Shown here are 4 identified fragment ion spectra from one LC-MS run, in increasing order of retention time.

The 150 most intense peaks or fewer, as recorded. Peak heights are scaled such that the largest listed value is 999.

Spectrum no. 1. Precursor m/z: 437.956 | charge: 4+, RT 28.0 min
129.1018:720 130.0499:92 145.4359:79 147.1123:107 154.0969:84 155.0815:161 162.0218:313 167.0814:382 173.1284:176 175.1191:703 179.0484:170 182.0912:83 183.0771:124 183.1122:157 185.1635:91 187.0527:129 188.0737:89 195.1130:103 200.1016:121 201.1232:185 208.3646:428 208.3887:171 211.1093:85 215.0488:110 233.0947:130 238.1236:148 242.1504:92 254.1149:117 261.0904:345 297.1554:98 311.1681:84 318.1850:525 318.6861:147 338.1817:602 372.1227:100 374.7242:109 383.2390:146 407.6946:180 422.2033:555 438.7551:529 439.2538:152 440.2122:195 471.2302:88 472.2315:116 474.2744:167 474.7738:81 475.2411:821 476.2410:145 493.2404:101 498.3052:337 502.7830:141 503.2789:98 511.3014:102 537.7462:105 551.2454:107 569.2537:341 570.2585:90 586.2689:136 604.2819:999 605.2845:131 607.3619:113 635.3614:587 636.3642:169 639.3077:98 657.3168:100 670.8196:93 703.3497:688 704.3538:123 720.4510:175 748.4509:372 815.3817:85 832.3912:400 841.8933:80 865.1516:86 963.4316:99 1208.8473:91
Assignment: QAKEEAQMEVEHYR isolated at M+1, probability 0.95
Peak assignments:
  175.1191 y1
  182.0912 b2-18
  183.0771 b2-17
  200.1016 b2
  233.0947 ME-28 internal
  238.1236 y3^2
  261.0904 ME internal
  311.1681 b3-17
  338.1817 y2
  407.6946 y6-18^2
  440.2122 b4-17
  475.2411 y3
  476.2410 y3 isotope
  569.2537 b5-17
  570.2585 b5-17 isotope
  586.2689 y4-18
  604.2819 y4
  605.2845 y4 isotope
  639.3077 b6-18
  657.3168 b6
  703.3497 y5
  704.3538 y5 isotope
  832.3912 y6
  963.4316 y7

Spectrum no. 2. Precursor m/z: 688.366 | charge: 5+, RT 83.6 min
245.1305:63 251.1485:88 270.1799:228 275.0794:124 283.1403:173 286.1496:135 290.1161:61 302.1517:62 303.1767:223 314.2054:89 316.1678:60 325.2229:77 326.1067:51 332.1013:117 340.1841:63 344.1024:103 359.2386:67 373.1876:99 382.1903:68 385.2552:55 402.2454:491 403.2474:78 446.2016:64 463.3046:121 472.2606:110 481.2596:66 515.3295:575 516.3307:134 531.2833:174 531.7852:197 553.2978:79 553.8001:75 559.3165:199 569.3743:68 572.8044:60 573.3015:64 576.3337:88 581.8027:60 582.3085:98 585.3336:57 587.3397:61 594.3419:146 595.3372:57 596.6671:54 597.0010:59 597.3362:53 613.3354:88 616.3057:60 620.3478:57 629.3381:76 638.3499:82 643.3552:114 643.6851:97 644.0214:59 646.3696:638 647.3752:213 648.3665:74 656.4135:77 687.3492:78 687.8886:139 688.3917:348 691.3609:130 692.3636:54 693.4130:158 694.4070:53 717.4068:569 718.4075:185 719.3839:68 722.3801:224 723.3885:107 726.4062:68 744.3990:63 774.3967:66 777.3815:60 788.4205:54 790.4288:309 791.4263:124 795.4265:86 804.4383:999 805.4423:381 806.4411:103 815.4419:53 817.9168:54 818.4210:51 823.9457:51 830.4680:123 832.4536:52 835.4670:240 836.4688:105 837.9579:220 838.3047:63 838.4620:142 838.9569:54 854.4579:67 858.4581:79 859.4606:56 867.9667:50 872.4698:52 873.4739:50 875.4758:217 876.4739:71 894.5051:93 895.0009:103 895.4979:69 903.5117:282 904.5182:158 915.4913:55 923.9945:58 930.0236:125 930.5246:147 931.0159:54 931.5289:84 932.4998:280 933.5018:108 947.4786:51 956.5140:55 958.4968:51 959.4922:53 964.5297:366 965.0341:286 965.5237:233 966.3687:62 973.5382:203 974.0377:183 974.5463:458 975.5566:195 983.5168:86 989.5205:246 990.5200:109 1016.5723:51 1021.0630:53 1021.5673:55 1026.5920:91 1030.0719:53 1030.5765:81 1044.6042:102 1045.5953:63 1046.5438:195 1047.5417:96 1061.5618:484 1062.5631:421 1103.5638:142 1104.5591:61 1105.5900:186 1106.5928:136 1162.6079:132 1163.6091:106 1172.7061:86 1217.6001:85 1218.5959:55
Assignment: IVIHMVHTLKPGQYGLASIC[Carbamidomethyl]NGGGGASAMLVQR isolated at M+2, probability 0.90; alternatively IVIHMVHTLKPGQYGLASIC[Carbamidomethyl]N[Deamidated]GGGGASAMLVQR isolated at M+1, probability 0.05
Peak assignments (top candidate):
  245.1305 ML internal
  251.1485 IH internal
  275.0794 C[Carbamidomethyl]N internal
  283.1403 PGQ internal
  286.1496 y2-17
  290.1161 SAM internal
  303.1767 y2
  316.1678 AML internal
  332.1013 C[Carbamidomethyl]NG internal
  382.1903 IHM internal
  402.2454 y3
  403.2474 y3 isotope
  446.2016 PGQY internal
  463.3046 b4
  472.2606 MLVQ internal
  481.2596 VIHM internal
  515.3295 y4
  516.3307 y4 isotope
  576.3337 b5-18
  594.3419 b5
  596.6671 b16^3
  597.0010 b16^3 isotope
  597.3362 b16^3 2nd isotope
  616.3057 PGQYGL internal
  620.3478 b17^3
  629.3381 y5-17
  646.3696 y5
  647.3752 y5 isotope
  693.4130 b6
  717.4068 y6
  718.4075 y6 isotope
  804.4383 y7
  805.4423 y7 isotope
  806.4411 y7 2nd isotope
  830.4680 b7
  837.9579 b15^2
  838.4620 b15^2 isotope
  838.9569 b15^2 2nd isotope
  858.4581 y8-17
  859.4606 y8-17 isotope
  875.4758 y8
  876.4739 y8 isotope
  894.5051 b16^2
  895.0009 b16^2 isotope
  895.4979 b16^2 2nd isotope
  930.0236 b17^2
  930.5246 b17^2 isotope
  932.4998 y9
  933.5018 y9 isotope
  964.5297 b18-18^2
  965.0341 b18-18^2 isotope
  973.5382 b18^2
  974.0377 b18^2 isotope
  974.5463 b18^2 2nd isotope
  989.5205 y10
  990.5200 y10 isotope
  1021.0630 b19-18^2
  1021.5673 b19-18^2 isotope
  1026.5920 b9-18
  1030.0719 b19^2
  1030.5765 b19^2 isotope
  1044.6042 b9
  1046.5438 y11
  1047.5417 y11 isotope
  1103.5638 y12
  1104.5591 y12 isotope
  1172.7061 b10
  1217.6001 y13
  1218.5959 y13 isotope

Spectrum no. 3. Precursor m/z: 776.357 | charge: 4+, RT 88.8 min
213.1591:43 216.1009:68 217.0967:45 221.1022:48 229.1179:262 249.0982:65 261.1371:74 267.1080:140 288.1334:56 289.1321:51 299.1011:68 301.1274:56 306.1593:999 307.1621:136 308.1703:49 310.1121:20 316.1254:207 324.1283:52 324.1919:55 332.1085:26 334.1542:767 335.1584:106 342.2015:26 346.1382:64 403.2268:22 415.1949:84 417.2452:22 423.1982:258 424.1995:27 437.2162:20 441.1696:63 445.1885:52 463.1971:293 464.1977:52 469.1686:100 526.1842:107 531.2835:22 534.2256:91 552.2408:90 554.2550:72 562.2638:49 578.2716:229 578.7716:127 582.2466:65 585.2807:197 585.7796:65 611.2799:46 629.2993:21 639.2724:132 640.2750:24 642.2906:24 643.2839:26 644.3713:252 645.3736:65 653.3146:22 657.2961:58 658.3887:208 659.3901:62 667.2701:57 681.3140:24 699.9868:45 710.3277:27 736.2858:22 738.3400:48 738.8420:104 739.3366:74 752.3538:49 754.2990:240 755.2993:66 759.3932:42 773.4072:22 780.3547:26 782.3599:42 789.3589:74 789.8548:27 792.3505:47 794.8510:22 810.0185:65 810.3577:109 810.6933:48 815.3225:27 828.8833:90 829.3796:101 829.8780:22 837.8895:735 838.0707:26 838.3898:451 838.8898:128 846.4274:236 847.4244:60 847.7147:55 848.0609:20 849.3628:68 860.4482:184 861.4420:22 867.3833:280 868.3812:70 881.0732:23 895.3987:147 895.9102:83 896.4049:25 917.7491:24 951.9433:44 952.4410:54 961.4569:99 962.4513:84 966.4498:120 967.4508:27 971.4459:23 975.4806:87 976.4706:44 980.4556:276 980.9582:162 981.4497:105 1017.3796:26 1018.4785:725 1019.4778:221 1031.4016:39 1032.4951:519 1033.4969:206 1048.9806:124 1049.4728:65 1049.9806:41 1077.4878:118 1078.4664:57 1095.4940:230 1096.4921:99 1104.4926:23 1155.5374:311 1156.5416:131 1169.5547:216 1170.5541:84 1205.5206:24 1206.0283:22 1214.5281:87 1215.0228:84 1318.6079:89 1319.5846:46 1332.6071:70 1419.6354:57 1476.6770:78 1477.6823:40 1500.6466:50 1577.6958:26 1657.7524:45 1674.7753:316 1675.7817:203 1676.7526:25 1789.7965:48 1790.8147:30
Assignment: FWEVISDEHGIDPTGTYHGDSDLQLDR, probability 0.85
Peak assignments:
  213.1591 VI internal
  229.1179 EV internal
  249.0982 EH-18 internal
  267.1080 EH internal
  301.1274 YH internal
  306.1593 a2
  307.1621 a2 isotope
  308.1703 HGI internal
  310.1121 HGD internal
  324.1283 EHG internal
  324.1919 EVI-18 internal
  332.1085 SDE internal
  334.1542 b2
  335.1584 b2 isotope
  342.2015 EVI internal
  403.2268 y3
  415.1949 WEV internal
  423.1982 HGID internal
  424.1995 HGID internal isotope
  437.2162 EHGI internal
  445.1885 b3-18
  463.1971 b3
  464.1977 b3 isotope
  469.1686 SDEH internal
  531.2835 y4
  562.2638 b4
  578.2716 y10^2
  578.7716 y10^2 isotope
  644.3713 y5
  645.3736 y5 isotope
  657.2961 PTGTYH internal
  710.3277 y12^2
  738.8420 y13^2
  759.3932 y6
  780.3547 y14-18^2
  789.3589 y14^2
  789.8548 y14^2 isotope
  810.0185 y22^3
  810.3577 y22^3 isotope
  810.6933 y22^3 2nd isotope
  828.8833 y15-18^2
  829.3796 y15-17^2
  829.8780 y15-17^2 isotope
  837.8895 y15^2
  838.3898 y15^2 isotope
  838.8898 y15^2 2nd isotope
  846.4274 y7
  847.4244 y7 isotope
  847.7147 y23^3
  895.3987 y16^2
  951.9433 y17^2
  952.4410 y17^2 isotope
  961.4569 y8
  971.4459 y18-18^2
  980.4556 y18^2
  980.9582 y18^2 isotope
  1018.4785 y9
  1019.4778 y9 isotope
  1048.9806 y19^2
  1104.4926 y20-18^2
  1155.5374 y10
  1156.5416 y10 isotope
  1205.5206 y22-18^2
  1206.0283 y22-18^2 isotope
  1214.5281 y22^2
  1215.0228 y22^2 isotope
  1318.6079 y11
  1419.6354 y12
  1476.6770 y13
  1477.6823 y13 isotope
  1577.6958 y14
  1657.7524 y15-17
  1674.7753 y15
  1675.7817 y15 isotope
  1789.7965 y16
  1790.8147 y16 isotope

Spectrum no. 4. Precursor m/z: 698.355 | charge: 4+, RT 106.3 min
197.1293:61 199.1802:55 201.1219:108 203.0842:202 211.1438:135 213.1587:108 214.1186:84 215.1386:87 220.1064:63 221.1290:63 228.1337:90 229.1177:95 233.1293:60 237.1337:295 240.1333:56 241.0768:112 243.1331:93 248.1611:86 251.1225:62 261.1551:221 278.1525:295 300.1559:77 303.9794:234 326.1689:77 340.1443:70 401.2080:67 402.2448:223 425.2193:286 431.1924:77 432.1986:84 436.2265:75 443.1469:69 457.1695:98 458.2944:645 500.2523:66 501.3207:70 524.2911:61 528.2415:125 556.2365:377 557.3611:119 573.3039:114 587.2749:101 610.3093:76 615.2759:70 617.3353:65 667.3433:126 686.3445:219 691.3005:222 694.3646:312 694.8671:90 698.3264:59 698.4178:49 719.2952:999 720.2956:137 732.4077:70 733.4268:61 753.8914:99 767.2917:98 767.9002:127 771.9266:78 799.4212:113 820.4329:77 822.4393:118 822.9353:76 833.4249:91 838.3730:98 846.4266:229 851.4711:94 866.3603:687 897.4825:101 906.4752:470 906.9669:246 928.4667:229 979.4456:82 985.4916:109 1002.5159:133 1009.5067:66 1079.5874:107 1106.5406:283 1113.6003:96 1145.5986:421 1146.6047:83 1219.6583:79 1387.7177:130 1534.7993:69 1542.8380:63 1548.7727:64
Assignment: VHCCLYFIPATGHSLRPLDIEFMK, probability 0.99
Peak assignments:
  237.1337 b2
  278.1525 y2
  326.1689 PLD internal
  340.1443 b3
  425.2193 y3
  443.1469 b4
  457.1695 HCCL internal
  528.2415 a5
  556.2365 b5
  667.3433 y5
  691.3005 a6
  719.2952 b6
  720.2956 b6 isotope
  822.4393 y14^2
  822.9353 y14^2 isotope
  838.3730 a7
  866.3603 b7
  897.4825 y16-18^2
  906.4752 y16^2
  979.4456 b8
  1542.8380 y13

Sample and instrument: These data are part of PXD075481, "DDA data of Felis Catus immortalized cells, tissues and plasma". The specimen is from Felis catus. Resource study building a PeptideAtlas of the domestic cat proteome from immortalized feline cell lines, several tissues and serum using DDA proteomics. Tissues come from a single healthy cat, acquired as technical replicate runs; the aim is identification coverage, not comparison between groups. Tissue homogenized in 8 M urea, reduced (TCEP), alkylated (iodoacetamide), trypsin digested, C18 cleaned; nanoLC DDA on Q Exactive HF, mostly 4 h gradients, three replicate runs per tissue. The sample: material: brain tissue; health: healthy. The sample was digested using trypsin. The measurements used Q Exactive HF as the mass spectrometer and HCD for fragmentation.